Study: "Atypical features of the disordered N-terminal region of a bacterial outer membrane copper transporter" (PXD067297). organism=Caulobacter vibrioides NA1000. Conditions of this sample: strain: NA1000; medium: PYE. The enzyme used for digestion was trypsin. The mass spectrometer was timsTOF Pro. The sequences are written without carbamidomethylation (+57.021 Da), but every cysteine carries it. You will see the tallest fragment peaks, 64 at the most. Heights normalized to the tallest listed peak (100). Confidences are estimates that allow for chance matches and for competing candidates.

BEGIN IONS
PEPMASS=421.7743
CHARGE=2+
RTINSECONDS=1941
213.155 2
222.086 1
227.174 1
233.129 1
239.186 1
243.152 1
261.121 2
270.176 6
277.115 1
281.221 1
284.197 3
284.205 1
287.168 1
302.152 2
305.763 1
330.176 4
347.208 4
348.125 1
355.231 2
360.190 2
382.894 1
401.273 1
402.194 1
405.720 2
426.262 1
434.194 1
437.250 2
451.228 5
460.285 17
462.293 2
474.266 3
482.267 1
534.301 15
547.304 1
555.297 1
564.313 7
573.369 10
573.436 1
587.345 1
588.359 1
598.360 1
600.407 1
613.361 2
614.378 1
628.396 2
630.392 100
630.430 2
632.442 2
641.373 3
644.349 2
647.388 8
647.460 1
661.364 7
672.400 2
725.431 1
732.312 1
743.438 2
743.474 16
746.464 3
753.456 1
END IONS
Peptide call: VLGLIATR 99%
Chemical formula: C38H71N11O10 | Calculated mass: 841.5385 Da | Mass error: -5.3 ppm | From protein: Cytochrome bd-type quinol oxidase, subunit 1 cydA (cydA, A0A0H3C6B6) | Location: 292-299 | Species: Caulobacter vibrioides | Observed mass: 841.534 Da | Specificity: one end was not made by the enzyme
Ions assigned: [(630.392, "y6+"), (460.285, "y4+"), (743.474, "y7+"), (573.369, "y5+"), (270.176, "b3+"), (347.208, "y3+"), (330.176, "y3-NH3+"), (284.197, "internal LGL"), (613.361, "y6-NH3+"), (355.231, "internal GLIA"), (227.174, "internal LI")]